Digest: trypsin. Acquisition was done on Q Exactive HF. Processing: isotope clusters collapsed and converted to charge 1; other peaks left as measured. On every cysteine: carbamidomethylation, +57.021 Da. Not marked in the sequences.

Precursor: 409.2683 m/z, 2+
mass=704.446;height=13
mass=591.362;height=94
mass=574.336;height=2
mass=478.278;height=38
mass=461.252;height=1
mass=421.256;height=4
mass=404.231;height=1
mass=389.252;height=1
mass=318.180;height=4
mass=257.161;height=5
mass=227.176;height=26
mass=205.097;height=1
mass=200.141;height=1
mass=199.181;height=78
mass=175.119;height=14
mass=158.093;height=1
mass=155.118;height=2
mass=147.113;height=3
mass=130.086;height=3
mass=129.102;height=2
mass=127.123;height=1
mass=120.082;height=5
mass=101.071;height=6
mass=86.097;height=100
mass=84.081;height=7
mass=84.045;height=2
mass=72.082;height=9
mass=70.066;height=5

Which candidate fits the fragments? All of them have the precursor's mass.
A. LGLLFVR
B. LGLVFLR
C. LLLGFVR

Option C, LLLGFVR. Matched b and y ion counts: 3 for A, 2 for B and 6 for C.

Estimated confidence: 0.99
What each peak is: 86.097 = L/I immonium; 591.362 = y_5; 199.181 = a_2; 478.278 = y_4; 227.176 = b_2; 175.119 = y_1; 704.446 = y_6; 72.082 = V immonium; 257.161 = y_2-17; 120.082 = F immonium; 318.180 = internal-LGF; 421.256 = y_3; 574.336 = y_5-17; 158.093 = y_1-17; 205.097 = internal-GF; 404.231 = y_3-17; 461.252 = y_4-17